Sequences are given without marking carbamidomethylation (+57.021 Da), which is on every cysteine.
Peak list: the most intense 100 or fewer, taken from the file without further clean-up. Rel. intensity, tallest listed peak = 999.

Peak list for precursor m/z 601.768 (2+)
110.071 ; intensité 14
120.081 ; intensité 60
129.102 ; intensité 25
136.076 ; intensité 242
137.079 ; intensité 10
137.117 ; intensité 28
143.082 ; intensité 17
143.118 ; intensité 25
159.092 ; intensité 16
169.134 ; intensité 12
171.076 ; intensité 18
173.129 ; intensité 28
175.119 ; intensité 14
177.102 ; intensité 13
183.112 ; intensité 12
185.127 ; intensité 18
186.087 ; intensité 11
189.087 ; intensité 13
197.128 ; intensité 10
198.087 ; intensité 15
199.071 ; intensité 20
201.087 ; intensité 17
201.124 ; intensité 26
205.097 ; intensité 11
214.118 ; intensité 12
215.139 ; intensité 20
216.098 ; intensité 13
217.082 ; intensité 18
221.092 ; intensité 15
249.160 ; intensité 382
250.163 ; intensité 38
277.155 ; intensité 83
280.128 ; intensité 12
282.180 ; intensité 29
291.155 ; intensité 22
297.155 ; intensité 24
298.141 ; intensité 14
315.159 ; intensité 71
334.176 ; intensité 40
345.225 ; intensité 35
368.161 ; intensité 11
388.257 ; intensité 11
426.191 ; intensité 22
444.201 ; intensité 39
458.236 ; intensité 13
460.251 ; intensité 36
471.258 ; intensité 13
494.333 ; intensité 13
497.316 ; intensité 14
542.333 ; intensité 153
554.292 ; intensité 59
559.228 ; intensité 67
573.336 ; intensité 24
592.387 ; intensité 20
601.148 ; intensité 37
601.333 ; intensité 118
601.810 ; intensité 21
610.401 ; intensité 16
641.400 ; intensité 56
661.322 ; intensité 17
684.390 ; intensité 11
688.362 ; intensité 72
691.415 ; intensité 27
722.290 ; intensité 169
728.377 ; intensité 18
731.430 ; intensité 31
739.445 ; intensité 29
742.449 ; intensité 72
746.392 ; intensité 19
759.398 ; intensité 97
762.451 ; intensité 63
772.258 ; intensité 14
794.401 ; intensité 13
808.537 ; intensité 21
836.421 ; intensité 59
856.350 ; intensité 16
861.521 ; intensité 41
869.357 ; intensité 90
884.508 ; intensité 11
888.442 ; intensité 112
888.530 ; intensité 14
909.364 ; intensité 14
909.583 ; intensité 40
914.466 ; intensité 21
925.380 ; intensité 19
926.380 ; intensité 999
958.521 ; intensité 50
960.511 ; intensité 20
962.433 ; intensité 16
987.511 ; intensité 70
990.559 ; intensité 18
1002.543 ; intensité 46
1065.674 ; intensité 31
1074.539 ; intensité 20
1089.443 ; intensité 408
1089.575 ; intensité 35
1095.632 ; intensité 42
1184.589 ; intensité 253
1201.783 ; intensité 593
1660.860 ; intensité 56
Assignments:
120.081: immonium F
136.076: immonium Y
137.079: immonium Y isotope
137.117: y1-H2O
177.102: int(GF-CO)
205.097: int(GF)
221.092: int(YG)
249.160: a2
250.163: a2 isotope
277.155: b2
315.159: y2
334.176: b3
368.161: int(YGF)
426.191: y3-H2O
444.201: y3
559.228: y4
722.290: y5
869.357: y6
926.380: y7
1089.443: y8
Peptide matches: {"IYGFYDECK(+8)": 0.99}
Modified residues: a heavy SILAC label on K9
Chemical formula: C49[13C]6H75N9[15N]2O17S
Calculated monoisotopic mass: 1201.5205 Da
Backbone bonds with an ion: 7 of 8
Observed mass: 1201.521 Da
Order not fixed by the main ion series: C8-K9

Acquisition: Species of origin: Homo sapiens. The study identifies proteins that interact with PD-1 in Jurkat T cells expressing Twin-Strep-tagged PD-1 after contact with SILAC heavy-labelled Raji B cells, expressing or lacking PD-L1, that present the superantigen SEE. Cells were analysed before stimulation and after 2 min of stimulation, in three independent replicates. Experimental condition: strain: Jurkat T cells with heavy-labelled Raji B cells; material: PD-1-OST affinity-purified complexes from cell lysate; extract: Strep-Tactin affinity purification. Protease used: trypsin. Measurements were performed with Orbitrap Fusion Lumos as the instrument. The peak lists were processed by MaxQuant, which moves fragments of known charge to their 1+ m/z.